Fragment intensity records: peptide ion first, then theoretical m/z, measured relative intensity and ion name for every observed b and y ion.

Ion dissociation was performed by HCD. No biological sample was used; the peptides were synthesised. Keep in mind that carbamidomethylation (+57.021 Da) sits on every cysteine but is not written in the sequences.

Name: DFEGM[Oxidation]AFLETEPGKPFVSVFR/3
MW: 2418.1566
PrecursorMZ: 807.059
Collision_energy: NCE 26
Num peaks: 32
175.119 5 y1
263.103 77 b2
322.187 3 y2
392.145 22 b3
426.242 8 y7(2+)
449.167 15 b4
490.290 3 y8(2+)
508.288 7 y4
567.327 55 y10(2+)
596.202 12 b5
607.356 3 y5
631.848 5 y11(2+)
667.239 12 b6
682.372 23 y12(2+)
746.893 43 y13(2+)
754.425 2 y6
803.435 80 y14(2+)
814.308 7 b7
851.477 73 y7
876.970 80 y15(2+)
912.488 82 y16(2+)
927.392 3 b8
986.006 22 y17(2+)
1014.517 100 y18(2+)
1036.594 5 y9
1056.434 2 b9
1079.038 52 y19(2+)
1133.647 57 y10
1262.689 7 y11
1363.737 8 y12
1492.779 7 y13
1605.864 3 y14

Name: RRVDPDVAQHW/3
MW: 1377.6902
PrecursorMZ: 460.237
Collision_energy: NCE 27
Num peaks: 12
205.097 4 y1
264.156 100 b4(2+)
342.156 7 y2
370.196 7 b6(2+)
419.730 1 b7(2+)
455.249 4 b8(2+)
519.278 32 b9(2+)
527.305 4 b4
541.252 2 y4
587.807 13 b10(2+)
640.320 3 y5
852.400 20 y7

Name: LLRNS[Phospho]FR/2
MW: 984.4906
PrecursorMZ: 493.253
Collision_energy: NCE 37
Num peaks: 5
175.119 100 y1
227.175 18 b2
322.187 68 y2
383.277 29 b3
497.319 13 b4

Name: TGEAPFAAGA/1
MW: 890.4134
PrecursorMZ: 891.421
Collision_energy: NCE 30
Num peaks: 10
159.076 6 b2
288.119 16 b3
289.151 10 y4
359.156 25 b4
456.209 15 b5
533.272 100 y6
603.277 23 b6
604.309 12 y7
674.314 35 b7
745.352 20 b8

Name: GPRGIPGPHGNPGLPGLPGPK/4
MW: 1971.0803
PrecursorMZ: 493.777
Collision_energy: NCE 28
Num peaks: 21
147.113 3 y1
155.081 4 b2
244.166 2 y2
333.203 71 y7(2+)
398.240 19 y4
398.876 1 b13(3+)
435.241 4 b9(2+)
463.751 3 b10(2+)
481.288 6 b5
487.928 2 b16(3+)
511.324 3 y5
520.773 66 b11(2+)
568.345 13 y6
569.299 2 b12(2+)
597.810 100 b13(2+)
635.362 1 b7
654.352 34 b14(2+)
665.398 61 y7
869.474 2 b9
926.495 1 b10
1040.538 1 b11